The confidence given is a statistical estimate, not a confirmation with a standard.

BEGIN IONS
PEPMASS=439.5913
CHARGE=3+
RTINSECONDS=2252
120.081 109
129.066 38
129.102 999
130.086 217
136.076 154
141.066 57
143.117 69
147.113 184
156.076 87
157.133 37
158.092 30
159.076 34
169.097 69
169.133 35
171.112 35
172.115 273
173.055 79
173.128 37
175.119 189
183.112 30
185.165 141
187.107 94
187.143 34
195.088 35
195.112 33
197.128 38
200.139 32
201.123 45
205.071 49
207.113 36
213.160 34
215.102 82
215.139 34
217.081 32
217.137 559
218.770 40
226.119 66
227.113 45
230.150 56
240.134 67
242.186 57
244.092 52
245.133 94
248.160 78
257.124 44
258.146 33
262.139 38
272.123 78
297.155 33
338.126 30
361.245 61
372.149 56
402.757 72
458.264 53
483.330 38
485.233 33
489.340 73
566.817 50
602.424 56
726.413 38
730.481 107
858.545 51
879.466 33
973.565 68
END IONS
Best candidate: MLVDGAGAIKLTK
Estimated probability: 0.99
Mods: none | Formula: C58H105N15O17S | Precursor mass error: -1.0 ppm | Matched intensity: 49% | Cleavages seen: 9 of 12 | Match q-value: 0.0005 | Protein match: T-complex protein 1 subunit zeta (Pc12g15940, B6GYE7) | Residues: 46-58 | Order not shown by the fragments: M1-L2, G5-A6, G7-A8
Ions assigned:
m/z 129.10: y1-18
m/z 217.14: a2
m/z 130.09: y1-17
m/z 147.11: y1
m/z 730.48: y7
m/z 245.13: b2
m/z 248.16: y2
m/z 272.12: VDG internal
m/z 489.34: y4
m/z 973.57: y10
m/z 361.25: y3
m/z 602.42: y5
m/z 230.15: y2-18
m/z 244.09: DGA internal
m/z 858.55: y9
m/z 257.12: GAGA internal

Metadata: Digest: trypsin. Acquisition details: instrument Q Exactive, fragmentation HCD.